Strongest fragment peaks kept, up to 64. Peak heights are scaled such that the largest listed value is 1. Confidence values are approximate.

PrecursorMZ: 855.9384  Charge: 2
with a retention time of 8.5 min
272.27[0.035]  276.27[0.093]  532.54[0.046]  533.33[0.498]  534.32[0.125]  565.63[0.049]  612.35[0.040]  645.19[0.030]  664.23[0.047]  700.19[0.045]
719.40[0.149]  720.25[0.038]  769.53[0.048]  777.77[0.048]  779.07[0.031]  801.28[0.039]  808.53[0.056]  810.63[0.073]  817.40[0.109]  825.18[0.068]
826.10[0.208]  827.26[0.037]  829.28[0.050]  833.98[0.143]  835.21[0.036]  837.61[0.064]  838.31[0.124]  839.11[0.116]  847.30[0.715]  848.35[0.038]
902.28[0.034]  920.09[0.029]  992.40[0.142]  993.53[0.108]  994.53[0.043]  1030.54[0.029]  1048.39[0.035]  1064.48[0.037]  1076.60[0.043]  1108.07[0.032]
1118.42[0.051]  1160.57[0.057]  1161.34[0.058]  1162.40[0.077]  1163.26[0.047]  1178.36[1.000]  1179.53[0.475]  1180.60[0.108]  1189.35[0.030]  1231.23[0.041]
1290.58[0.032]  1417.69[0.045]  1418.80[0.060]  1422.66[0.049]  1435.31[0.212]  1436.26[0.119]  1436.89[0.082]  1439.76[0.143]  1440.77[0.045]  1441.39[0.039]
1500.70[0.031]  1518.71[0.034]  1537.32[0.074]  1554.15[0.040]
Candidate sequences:
  RDAHIAQAEADKETR | 99%
Modified residues: none | Molecular formula: C69H115N25O26 | Mass error: +10.4 ppm | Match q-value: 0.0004 | Species: Trichococcus patagoniensis
Interpreted peaks: 272.27 b(2) | 276.27 y(2) | 533.33 y(4) | 534.32 y(4) isotope | 664.23 b(6) | 719.40 y(6) | 720.25 y(6) isotope | 847.30 precursor-H2O 2+ | 992.40 b(9) | 993.53 b(9) isotope | 1030.54 y(9)-NH3 | 1118.42 y(10) | 1160.57 b(11)-H2O | 1178.36 b(11) | 1179.53 b(11) isotope | 1417.69 b(13)-H2O | 1418.80 b(13)-NH3 | 1422.66 y(13)-NH3 | 1439.76 y(13) | 1440.77 y(13) isotope | 1518.71 b(14)-H2O

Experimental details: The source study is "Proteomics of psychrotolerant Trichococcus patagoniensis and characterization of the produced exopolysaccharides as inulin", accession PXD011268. This one is from Trichococcus patagoniensis. Sample conditions: strain: DSM 18806T; material: cells; treatment: growth at 0 °C; extract: French press lysate, in-gel tryptic digest; fraction: gel slice b. Enzymatic digestion was performed using trypsin. The fragmentation method was CID, and the measurements were made on LTQ Orbitrap. Low-resolution MS/MS; allow 0.5 m/z on fragment masses.